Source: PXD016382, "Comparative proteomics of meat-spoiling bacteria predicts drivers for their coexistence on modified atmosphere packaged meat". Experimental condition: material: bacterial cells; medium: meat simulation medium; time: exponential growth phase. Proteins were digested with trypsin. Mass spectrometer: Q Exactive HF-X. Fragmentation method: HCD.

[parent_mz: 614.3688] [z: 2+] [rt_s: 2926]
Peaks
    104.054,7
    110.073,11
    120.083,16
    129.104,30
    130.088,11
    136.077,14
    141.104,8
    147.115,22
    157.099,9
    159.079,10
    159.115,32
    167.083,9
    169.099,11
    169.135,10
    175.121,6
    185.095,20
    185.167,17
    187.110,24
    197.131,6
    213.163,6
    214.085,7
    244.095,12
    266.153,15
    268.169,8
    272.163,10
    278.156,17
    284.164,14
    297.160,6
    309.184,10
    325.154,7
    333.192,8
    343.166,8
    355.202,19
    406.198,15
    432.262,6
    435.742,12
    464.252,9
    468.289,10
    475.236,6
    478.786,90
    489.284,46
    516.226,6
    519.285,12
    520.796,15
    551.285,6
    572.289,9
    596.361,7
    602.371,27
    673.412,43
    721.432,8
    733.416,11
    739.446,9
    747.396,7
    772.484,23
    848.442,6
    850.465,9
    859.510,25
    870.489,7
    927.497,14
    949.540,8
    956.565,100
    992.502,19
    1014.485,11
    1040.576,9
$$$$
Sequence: TGIPSVALGVASR
Match probability: 90%
Molecular formula: C53H94N16O17 | Precursor error: +20.2 ppm | Matched intensity: 48% | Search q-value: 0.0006 | Observed mass: 1226.723 Da
Fragment matches: y10 at 956.57, y10(2+) at 478.79, y5 at 489.28, y7 at 673.41, y6 at 602.37, y9 at 859.51, y8 at 772.48, int(GIPS) at 355.20, int(PSV-18) at 266.15, int(PSV) at 284.16, b3 at 272.16, b2 at 159.08, int(PSVAL) at 468.29, b8 at 739.45, b8-18 at 721.43, int(GIP) at 268.17, y3 at 333.19, y1 at 175.12, y4 at 432.26